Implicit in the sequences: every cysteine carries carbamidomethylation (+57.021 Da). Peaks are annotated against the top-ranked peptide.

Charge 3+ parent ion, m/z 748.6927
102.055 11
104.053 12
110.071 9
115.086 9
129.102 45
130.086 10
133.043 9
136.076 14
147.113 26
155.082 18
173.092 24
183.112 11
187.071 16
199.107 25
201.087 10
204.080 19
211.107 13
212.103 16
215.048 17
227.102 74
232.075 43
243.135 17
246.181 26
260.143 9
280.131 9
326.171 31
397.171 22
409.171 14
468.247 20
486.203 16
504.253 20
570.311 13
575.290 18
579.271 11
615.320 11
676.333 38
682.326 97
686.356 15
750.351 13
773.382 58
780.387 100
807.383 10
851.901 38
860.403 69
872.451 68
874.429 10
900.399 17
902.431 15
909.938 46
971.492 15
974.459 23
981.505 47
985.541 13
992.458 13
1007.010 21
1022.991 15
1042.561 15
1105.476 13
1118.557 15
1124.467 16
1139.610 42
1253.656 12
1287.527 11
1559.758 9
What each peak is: {"y1": 147.11, "y4": 468.25, "y5": 615.32, "y6": 686.36, "y7": 773.38, "y8": 872.45, "y9": 985.54, "y10": 1042.56, "y11": 1139.61, "y11(2+)": 570.31, "y12": 1253.66, "y18(2+)": 971.49, "y19(2+)": 1007.01, "b2": 232.08, "b10": 1105.48, "y1-H2O": 129.10, "y1-NH3": 130.09, "a2": 204.08, "immonium M": 104.05, "immonium C(cam)": 133.04, "immonium Y": 136.08}
Putative peptide: ACADNSIMKNPGIVSAFSYAK - 90%
Chemical formula: C97H154N26O31S2
Monoisotopic mass: 2243.0715 Da
Intensity explained: 32%
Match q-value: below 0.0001
Protein: 2,3-bisphosphoglycerate-independent phosphoglycerate mutase (gpmI, A0A6N2X3N5)
Protein's organism: Bacteroides intestinalis
Measured neutral mass: 2243.056 Da

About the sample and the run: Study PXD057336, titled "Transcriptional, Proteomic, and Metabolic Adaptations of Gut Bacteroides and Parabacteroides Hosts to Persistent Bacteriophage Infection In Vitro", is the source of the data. Digestion: trypsin. Instrument and fragmentation method: Orbitrap Exploris 480, HCD.